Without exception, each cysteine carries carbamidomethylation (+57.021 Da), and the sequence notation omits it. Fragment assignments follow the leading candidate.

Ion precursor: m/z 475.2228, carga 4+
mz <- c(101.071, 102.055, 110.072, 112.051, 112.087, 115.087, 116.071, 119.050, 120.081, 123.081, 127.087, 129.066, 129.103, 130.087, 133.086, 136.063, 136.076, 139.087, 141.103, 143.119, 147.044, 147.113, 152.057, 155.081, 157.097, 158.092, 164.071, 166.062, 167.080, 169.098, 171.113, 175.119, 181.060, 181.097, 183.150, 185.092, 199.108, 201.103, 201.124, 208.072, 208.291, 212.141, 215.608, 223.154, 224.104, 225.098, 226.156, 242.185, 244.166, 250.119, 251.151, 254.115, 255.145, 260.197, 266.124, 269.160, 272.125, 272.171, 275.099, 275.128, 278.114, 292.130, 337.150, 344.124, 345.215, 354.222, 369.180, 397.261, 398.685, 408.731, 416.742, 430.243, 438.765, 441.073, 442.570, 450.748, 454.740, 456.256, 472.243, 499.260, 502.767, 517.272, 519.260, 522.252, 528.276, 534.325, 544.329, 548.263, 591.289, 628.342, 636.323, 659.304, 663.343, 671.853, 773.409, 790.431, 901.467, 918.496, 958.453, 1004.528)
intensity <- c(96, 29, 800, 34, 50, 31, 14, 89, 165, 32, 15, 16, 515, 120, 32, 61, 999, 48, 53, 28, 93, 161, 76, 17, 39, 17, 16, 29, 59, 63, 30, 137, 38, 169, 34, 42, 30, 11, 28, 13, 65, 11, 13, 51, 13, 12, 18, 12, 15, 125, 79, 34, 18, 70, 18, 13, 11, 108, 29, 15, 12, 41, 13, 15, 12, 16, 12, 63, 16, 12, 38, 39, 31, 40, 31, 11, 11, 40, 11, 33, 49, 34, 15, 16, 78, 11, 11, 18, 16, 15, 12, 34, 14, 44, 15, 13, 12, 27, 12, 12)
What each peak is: 101.071: Q immonium, 110.072: H immonium, 129.103: y1-H2O, 130.087: y1-NH3, 136.076: Y immonium, 147.113: y1, 157.097: int(PS-CO), 167.080: int(PS-H2O), 185.092: int(PS), 201.124: int(SI), 223.154: int(IH-CO), 242.185: y2-H2O, 251.151: int(IH), 254.115: int(PSS-H2O), 260.197: y2, 266.124: int(HQ), 272.125: int(PSS), 275.099: b2-NH3, 275.128: int(HH), 292.130: b2, 397.261: y3, 528.276: y8^2, 534.325: y4, 628.342: y10^2, 663.343: y11-NH3^2, 671.853: y11^2, 773.409: y6-NH3, 790.431: y6, 901.467: y7-NH3, 918.496: y7
ID: YQS(+79.97)PSSIHQQQHHIK
Estimated confidence: high, 98%
Modified residues: phosphorylation on S3 | Chemical formula: C79H121N26O27P | Calculated mass: 1896.8632 Da | Intensity explained: 58% | Observed mass: 1896.862 Da

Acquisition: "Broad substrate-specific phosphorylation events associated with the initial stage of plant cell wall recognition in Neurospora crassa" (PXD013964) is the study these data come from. Sample: Neurospora crassa. enzyme=trypsin. Acquisition instrument: Q Exactive.